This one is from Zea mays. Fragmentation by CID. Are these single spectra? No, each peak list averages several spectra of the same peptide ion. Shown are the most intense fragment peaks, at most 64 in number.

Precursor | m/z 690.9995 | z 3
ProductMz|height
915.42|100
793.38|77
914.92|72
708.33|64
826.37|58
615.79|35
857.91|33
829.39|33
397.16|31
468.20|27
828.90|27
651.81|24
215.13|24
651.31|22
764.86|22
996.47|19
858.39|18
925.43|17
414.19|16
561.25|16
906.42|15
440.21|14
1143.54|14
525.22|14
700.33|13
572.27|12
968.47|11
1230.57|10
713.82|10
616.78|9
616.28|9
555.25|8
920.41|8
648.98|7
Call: EIN(+0.98)GAGINASFAVHQDVDGR
Estimated probability: 0.99
Modified residues: deamidation on N3; Molecular formula: C87H135N27O32; Residues whose order the peaks leave open: E1-I2, N3-G4, H14-Q15, D16-D18, G19-R20
Fragment annotation: y5 (561.25) | y7 (826.37) | y8 (925.43) | y9 (996.47) | y10 (1143.54) | y10^2 (572.27) | y11 (1230.57) | y11^2 (615.79) | y12^2 (651.31) | y13^2 (708.33) | y14^2 (764.86) | y15^2 (793.38) | y16^2 (828.90) | y18^2 (914.92) | b18^2 (920.41) | y18-NH3^2 (906.42) | b4-H2O (397.16) | b5-H2O (468.20) | b6-H2O (525.22) | a2 (215.13) | y11^2 M+1 (616.28) | y11^2 M+2 (616.78) | y12^2 M+1 (651.81) | y16^2 M+1 (829.39) | y18^2 M+1 (915.42)